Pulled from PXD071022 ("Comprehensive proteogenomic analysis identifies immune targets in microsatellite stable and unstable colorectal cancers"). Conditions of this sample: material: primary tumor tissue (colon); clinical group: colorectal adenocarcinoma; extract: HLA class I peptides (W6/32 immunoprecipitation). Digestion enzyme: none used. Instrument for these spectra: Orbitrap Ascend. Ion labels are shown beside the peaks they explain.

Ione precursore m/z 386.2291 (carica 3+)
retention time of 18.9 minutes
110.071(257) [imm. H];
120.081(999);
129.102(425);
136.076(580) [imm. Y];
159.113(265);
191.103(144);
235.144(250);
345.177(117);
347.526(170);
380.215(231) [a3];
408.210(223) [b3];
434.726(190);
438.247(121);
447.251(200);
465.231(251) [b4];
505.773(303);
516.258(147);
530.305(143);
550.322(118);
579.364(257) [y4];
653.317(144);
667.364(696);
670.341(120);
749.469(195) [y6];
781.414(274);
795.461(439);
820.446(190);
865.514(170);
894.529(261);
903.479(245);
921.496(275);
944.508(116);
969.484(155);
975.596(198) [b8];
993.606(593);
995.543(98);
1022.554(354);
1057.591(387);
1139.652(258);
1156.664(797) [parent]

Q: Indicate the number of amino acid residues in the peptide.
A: 9 amino acid residues.

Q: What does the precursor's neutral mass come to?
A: With 1.00728 as the proton mass, (m/z − 1.00728) × 3 = 1155.665 Da.

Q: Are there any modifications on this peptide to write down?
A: No modifications to list.

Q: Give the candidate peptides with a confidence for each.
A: NRHGLIRKY
Confidence in the match: 0.99

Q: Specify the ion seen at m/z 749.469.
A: The ion y6 gives the peak at m/z 749.469; it corresponds to the last 6 residues (GLIRKY), charge 1+.

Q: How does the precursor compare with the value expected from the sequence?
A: The error is +2.6 ppm, given a calculated m/z of 386.2281.

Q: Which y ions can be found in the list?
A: y4 and y6.

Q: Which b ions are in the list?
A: b3, b4 and b8.